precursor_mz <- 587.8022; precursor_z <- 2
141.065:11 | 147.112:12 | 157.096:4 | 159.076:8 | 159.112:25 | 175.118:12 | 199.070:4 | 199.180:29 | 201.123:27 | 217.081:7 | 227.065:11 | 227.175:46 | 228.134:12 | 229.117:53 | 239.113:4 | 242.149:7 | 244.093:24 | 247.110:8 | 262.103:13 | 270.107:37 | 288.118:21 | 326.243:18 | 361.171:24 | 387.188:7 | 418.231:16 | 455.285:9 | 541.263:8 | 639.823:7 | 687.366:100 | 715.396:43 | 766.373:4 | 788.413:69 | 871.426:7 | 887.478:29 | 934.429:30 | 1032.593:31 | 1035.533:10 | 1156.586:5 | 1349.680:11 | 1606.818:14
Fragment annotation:
m/z 147.11: y1 +K
m/z 687.37: y6
m/z 788.41: y7 +T
m/z 887.48: y8 +V
m/z 159.08: b2 +AS
m/z 288.12: b3 +E
m/z 387.19: b4 +V
m/z 141.07: b2-H2O
m/z 270.11: b3-H2O
m/z 541.26: int(PSDLQ)
Call: ASEVTPSDLQK (confident)
Elemental formula: C49H83N13O20
Monoisotopic mass: 1173.5877 Da
Intensity explained: 37%
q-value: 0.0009
Source protein: Protein ELYS (AHCTF1, Q8WYP5)
Protein's organism: Homo sapiens
Termini: one end was not made by the enzyme

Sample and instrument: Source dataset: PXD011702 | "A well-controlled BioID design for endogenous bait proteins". Material from Homo sapiens was analysed. Sample conditions: strain: HCT116; material: cells; treatment: doxorubicin and biotin; dose: doxorubicin 1 µM; biotin 50 µM; time: 24 h; medium: McCoy's 5A with dialyzed FBS; extract: streptavidin enrichment of biotinylated proteins. The protein sample was treated with trypsin for digestion. Acquisition instrument: Q Exactive. Fragment m/z values are singly charged equivalents where a charge could be assigned, and as recorded otherwise.